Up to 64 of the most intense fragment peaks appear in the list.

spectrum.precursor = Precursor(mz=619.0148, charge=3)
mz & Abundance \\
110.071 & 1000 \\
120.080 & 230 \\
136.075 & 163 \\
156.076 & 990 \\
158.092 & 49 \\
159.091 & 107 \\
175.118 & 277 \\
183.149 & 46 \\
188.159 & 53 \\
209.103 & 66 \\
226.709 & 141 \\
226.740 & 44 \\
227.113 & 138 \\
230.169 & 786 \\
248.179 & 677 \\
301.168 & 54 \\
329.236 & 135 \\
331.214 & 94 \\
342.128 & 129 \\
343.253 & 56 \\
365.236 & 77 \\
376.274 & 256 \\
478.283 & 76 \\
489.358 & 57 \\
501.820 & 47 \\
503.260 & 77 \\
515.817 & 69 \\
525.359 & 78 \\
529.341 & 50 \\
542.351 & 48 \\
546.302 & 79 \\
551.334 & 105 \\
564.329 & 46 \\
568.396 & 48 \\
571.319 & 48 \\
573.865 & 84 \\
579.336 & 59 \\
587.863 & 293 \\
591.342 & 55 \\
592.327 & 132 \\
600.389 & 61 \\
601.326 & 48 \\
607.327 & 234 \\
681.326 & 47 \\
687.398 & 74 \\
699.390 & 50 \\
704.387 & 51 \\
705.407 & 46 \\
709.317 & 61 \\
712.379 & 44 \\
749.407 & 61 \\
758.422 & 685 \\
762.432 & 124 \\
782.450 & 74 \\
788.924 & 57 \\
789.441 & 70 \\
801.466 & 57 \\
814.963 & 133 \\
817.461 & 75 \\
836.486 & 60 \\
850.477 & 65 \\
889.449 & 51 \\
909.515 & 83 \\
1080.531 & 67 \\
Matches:
1) [+229.1629]-TFEPIK[+229.1629]PEDLAH (confidence 0.99)
Chemical formula: C80[13C]8H137N17[15N]2O24; Mass error: -3.6 ppm; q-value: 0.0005; Observed mass: 1854.023 Da; Residues whose order the peaks leave open: P4-I5, P7-D9
Ion assignments: 110.071 [Imm-H] | 120.080 [Imm-F] | 156.076 [y1] | 209.103 [y2-H2O] | 227.113 [y2] | 230.169 [whole tag] | 331.214 [b1] | 342.128 [PED internal] | 478.283 [b2] | 568.396 [PIK[+229.1629] internal] | 579.336 [a3] | 587.863 [b6++] | 607.327 [b3] | 699.390 [K[+229.1629]PED internal] | 758.422 [b9++] | 814.963 [b10++] | 817.461 [b5] | 850.477 [b11++] | 909.515 [PIK[+229.1629]PED internal]

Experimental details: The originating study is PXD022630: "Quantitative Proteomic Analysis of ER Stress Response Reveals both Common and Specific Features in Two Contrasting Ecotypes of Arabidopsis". The biological material was derived from Arabidopsis thaliana. Experimental condition: material: whole seedlings. Protease used: trypsin. Data were collected with HCD fragmentation on Q Exactive.